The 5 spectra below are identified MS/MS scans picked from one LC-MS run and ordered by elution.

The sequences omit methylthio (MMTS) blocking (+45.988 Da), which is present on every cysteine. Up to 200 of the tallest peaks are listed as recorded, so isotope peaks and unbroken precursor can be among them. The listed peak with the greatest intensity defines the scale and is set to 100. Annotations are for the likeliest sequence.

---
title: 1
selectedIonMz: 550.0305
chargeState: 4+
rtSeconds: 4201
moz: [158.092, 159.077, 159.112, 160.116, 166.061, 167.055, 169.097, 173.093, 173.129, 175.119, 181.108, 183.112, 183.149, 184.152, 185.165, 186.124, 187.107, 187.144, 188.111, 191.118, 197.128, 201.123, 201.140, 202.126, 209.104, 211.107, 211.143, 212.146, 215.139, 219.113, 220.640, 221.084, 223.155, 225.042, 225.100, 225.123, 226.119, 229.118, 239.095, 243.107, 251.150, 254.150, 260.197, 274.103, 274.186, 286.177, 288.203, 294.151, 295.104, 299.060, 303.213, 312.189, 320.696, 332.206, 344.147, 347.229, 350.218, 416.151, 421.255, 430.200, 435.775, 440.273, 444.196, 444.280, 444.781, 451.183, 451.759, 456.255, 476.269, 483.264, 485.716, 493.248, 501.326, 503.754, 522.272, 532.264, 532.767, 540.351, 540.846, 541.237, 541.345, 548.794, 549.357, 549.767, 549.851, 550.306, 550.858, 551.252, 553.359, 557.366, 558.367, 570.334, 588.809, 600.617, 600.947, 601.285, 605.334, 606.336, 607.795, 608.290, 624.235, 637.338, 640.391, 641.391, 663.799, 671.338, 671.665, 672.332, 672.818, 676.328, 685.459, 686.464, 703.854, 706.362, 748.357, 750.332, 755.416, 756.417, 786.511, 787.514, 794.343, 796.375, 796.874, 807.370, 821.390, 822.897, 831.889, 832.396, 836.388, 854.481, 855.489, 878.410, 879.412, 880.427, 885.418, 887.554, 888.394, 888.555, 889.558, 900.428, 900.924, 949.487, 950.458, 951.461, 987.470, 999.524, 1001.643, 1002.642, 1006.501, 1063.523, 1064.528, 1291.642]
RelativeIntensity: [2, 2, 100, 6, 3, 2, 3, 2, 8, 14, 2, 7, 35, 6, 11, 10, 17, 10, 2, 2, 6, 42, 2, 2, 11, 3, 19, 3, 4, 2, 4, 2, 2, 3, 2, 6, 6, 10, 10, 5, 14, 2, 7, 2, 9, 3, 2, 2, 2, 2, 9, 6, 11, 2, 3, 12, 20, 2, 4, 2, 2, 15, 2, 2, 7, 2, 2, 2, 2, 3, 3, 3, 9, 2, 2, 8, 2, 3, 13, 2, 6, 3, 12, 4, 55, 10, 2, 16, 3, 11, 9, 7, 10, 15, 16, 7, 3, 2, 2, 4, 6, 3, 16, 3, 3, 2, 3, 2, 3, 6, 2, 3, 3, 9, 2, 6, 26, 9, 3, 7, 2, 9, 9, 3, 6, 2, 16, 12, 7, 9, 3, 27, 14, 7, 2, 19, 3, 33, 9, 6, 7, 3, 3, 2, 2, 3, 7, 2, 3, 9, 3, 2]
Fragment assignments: y1 at 175.119, y2 at 303.213, y3 at 440.273, y3++ at 220.640, y4 at 553.359, y5 at 640.391, y5++ at 320.696, y6 at 755.416, y7 at 854.481, y10++ at 605.334, y12+++ at 483.264, b2 at 229.118, b3 at 344.147, b6 at 750.332, b7++ at 444.196, b10++ at 608.290, y1-NH3 at 158.092, y5-NH3++ at 312.189, b2-H2O at 211.107, b8-H2O++ at 485.716, b11-NH3++ at 663.799, a2 at 201.123, a2 13C at 202.126, y5 13C at 641.391, y6 13C at 756.417, y7 13C at 855.489
Best hit: DLDKYDHTINQVDSLHKR (secure)
Modifications: none
Calculated monoisotopic mass: 2196.0923 Da
Matched intensity: 18%
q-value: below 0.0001
Protein: Protein SSO1 (SSO1, P32867)
Protein's organism: Saccharomyces cerevisiae

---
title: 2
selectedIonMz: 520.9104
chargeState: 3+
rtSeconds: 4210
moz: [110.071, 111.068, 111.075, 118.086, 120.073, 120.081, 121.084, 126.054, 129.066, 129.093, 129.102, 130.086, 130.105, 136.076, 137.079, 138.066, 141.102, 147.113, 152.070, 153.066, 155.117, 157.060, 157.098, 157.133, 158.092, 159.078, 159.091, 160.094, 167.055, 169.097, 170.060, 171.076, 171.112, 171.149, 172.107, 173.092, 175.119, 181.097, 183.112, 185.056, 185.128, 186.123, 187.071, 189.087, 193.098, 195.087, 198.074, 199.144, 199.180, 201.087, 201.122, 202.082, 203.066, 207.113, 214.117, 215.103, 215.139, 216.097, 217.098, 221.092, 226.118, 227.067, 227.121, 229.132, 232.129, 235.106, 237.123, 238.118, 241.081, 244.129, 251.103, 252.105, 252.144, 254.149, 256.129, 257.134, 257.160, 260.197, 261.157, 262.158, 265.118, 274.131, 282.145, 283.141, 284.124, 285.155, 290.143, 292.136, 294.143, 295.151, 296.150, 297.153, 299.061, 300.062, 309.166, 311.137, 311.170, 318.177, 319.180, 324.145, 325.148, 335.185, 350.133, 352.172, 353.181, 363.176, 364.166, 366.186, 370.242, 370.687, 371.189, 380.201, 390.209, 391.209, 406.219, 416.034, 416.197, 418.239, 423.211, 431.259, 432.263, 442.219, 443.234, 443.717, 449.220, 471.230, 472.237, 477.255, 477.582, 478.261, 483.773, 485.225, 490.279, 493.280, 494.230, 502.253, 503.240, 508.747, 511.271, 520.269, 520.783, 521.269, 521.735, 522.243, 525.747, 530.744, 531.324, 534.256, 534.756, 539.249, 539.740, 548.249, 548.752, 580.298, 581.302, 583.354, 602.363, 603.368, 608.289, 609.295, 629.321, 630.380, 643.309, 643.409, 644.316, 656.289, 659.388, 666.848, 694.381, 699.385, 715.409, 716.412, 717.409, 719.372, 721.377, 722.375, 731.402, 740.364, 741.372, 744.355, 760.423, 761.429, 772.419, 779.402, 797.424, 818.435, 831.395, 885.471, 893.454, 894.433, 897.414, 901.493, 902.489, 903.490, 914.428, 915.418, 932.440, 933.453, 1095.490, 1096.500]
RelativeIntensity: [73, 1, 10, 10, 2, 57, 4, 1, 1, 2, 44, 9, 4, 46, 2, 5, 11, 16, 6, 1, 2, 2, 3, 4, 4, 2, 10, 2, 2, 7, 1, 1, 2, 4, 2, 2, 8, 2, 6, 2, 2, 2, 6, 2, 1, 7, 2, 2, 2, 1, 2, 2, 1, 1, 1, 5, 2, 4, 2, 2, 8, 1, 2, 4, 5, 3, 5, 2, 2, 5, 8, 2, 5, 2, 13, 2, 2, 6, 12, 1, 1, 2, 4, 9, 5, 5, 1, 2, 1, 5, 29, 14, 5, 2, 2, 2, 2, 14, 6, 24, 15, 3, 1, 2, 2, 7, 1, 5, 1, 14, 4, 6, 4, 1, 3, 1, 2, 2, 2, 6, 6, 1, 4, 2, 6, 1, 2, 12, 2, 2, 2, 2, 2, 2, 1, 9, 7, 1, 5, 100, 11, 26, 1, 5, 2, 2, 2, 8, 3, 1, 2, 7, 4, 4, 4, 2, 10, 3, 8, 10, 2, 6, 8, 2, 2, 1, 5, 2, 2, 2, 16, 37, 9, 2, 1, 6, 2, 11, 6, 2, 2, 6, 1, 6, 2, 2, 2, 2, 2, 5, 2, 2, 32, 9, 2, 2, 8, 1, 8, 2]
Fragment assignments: y1 at 118.086, y2 at 232.129, b2++ at 129.102, b3++ at 186.123, b5 at 629.321, b6 at 744.355, b7 at 831.395, b7++ at 416.197, b8 at 932.440, b9 at 1095.490, b9++ at 548.249, y2-H2O at 214.117, y2-NH3 at 215.103, b6-NH3++ at 364.166, b8-H2O at 914.428, b8-NH3 at 915.418, b9-H2O++ at 539.249, b9-NH3++ at 539.740, b11-H2O++ at 656.289, Imm-F at 120.081, Imm-Y at 136.076, Imm-F 13C at 121.084, Imm-Y 13C at 137.079, b9++ 13C at 548.752, b9 13C at 1096.500
Best hit: KKNEEDSTYFSNV (secure)
Modifications: none
Calculated monoisotopic mass: 1559.7104 Da
Matched intensity: 18%
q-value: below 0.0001
Protein: Calcium-transporting ATPase 1 (PMR1, P13586)
Protein's organism: Saccharomyces cerevisiae

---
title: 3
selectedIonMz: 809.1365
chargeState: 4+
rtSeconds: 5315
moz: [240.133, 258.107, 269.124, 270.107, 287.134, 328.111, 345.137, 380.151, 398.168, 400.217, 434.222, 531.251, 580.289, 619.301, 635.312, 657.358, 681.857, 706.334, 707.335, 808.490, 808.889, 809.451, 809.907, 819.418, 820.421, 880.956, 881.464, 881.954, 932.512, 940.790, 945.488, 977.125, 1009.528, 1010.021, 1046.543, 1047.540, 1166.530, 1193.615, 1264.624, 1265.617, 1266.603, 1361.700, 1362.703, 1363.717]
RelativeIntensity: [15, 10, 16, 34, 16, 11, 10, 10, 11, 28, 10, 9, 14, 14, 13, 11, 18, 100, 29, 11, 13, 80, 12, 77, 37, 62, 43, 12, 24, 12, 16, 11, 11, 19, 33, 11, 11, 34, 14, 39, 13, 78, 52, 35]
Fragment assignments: y4 at 434.222, y6 at 619.301, y7 at 706.334, y8 at 819.418, y9 at 932.512, y10 at 1046.543, y11 at 1193.615, y13 at 1361.700, y17++ at 880.956, y19++ at 1009.528, b3-H2O at 270.107, b4-H2O at 398.168, int. QE at 258.107, int. ASQ-H2O at 269.124, int. ASQ at 287.134, int. SQE at 345.137, int. KPSS at 400.217, y7 13C at 707.335, y8 13C at 820.421, y17++ 13C at 881.464, y19++ 13C at 1010.021, y10 13C at 1047.540, y13 13C at 1362.703, y13 13C2 at 1363.717
Best hit: EASQEDDNNNVEKPSSKPAFNLISNAGTEK (probable)
Modifications: none
Calculated monoisotopic mass: 3232.5120 Da
Matched intensity: 70%
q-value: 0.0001
Protein: Nucleoporin NUP2 (NUP2, P32499)
Protein's organism: Saccharomyces cerevisiae

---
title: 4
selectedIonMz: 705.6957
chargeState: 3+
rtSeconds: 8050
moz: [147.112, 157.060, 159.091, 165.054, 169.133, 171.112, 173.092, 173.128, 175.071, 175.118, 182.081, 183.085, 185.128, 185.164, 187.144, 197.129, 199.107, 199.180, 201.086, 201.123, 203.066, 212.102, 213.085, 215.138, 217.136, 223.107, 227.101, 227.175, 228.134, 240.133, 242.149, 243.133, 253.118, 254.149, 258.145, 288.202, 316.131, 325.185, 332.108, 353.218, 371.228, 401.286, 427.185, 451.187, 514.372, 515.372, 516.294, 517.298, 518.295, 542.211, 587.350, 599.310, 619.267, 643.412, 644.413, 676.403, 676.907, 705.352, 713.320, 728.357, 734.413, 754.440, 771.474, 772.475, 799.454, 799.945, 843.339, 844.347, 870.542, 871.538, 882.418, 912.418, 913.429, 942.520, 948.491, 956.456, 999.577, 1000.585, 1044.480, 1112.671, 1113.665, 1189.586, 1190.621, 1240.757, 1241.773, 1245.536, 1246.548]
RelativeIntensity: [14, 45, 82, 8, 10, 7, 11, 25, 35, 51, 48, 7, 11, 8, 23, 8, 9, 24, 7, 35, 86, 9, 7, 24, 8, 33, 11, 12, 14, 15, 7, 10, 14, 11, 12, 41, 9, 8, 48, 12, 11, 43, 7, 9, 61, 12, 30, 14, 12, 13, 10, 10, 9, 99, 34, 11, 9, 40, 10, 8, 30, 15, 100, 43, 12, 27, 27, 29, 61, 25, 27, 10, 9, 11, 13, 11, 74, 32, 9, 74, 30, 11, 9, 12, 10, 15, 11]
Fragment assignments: y1 at 175.118, y2 at 288.202, y3 at 401.286, y4 at 514.372, y5 at 643.412, y6 at 771.474, y7 at 870.542, y8 at 999.577, y9 at 1112.671, y10 at 1240.757, y13++ at 799.454, b2 at 203.066, b3 at 332.108, b10 at 1245.536, y6-NH3 at 754.440, y11-NH3++ at 676.403, y15-NH3++ at 948.491, a2 at 175.071, int. II-CO at 199.180, int. LE-CO at 215.138, int. II at 227.175, int. VQ at 228.134, int. LE at 243.133, int. EW at 316.131, int. KLE-H2O at 353.218, int. KLE at 371.228, Imm-W at 159.091, y4 13C at 515.372, y5 13C at 644.413, y11-NH3++ 13C at 676.907, y6 13C at 772.475, y8 13C at 1000.585, y9 13C at 1113.665, b10 13C at 1246.548
Best hit: SDEWNDQKLEVQEIILR (secure)
Modifications: none
Calculated monoisotopic mass: 2114.0644 Da
Matched intensity: 60%
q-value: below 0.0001
Protein: General negative regulator of transcription subunit 1 (CDC39, P25655)
Protein's organism: Saccharomyces cerevisiae

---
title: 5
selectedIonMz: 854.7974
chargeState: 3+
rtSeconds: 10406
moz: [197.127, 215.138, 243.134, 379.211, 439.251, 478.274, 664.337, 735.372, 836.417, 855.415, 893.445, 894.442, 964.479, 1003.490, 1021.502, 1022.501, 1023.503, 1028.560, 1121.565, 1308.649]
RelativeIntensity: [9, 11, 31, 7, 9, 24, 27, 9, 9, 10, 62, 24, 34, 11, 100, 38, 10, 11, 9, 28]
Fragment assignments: y3 at 379.211, y4 at 478.274, y6 at 664.337, y7 at 735.372, y8 at 836.417, y9 at 893.445, y10 at 964.479, y11 at 1021.502, y14 at 1308.649, b2 at 243.134, b11 at 1028.560, y11-H2O at 1003.490, b4-H2O at 439.251, a2 at 215.138, y9 13C at 894.442, y11 13C at 1022.501, y11 13C2 at 1023.503
Best hit: ELITAATSLGALITSVGAGTAADVFGR (probable)
Modifications: none
Calculated monoisotopic mass: 2561.3701 Da
Matched intensity: 94%
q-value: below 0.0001
Protein: Myo-inositol transporter 2 (ITR2, P30606)
Protein's organism: Saccharomyces cerevisiae

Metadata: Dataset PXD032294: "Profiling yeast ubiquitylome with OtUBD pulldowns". In terms of species, the sample is from Saccharomyces cerevisiae. Sample details: material: whole cell lysate, affinity pulldown eluate; medium: YPD; time: mid-exponential phase. For digestion, trypsin was used. Mass spectrometer used: Q Exactive.